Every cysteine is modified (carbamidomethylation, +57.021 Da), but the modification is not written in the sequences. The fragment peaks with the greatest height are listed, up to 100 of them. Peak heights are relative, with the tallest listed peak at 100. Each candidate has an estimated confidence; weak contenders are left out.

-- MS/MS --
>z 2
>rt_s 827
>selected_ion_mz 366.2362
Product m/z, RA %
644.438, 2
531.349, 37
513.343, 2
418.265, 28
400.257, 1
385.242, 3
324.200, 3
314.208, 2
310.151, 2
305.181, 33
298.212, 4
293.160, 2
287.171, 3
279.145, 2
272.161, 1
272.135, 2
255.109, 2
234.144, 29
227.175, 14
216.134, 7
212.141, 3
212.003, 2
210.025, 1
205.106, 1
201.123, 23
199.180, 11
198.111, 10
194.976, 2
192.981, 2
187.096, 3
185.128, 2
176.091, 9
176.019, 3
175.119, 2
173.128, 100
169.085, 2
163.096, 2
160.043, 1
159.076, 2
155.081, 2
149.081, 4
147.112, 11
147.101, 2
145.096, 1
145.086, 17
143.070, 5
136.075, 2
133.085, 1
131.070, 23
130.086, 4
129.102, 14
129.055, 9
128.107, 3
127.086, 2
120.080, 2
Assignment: SLILASK
Assignment confidence: confident
Mods: none
Elemental formula: C33H62N8O10
Monoisotopic mass: 730.4589 Da
Error: -1.4 ppm
Matched intensity: 72%
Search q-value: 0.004
Species: Mus musculus
Assignments: 173.128 a2, 531.349 y5, 305.181 y3, 234.144 y2, 418.265 y4, 201.123 b2, 227.175 int LI, 129.102 y1-H2O, 199.180 int LI-CO, 147.112 y1, 216.134 y2-H2O, 130.086 y1-NH3, 298.212 int ILA, 287.171 y3-H2O, 385.242 int ILAS, 185.128 int LA, 513.343 y5-H2O, 314.208 b3, 159.076 int AS, 644.438 y6, 400.257 y4-H2O, 272.161 int LAS

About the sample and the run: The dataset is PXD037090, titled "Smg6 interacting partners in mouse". The analysed material came from Mus musculus. Peptides were generated by digestion with trypsin. Mass spectrometer LTQ Orbitrap Elite, fragmentation HCD.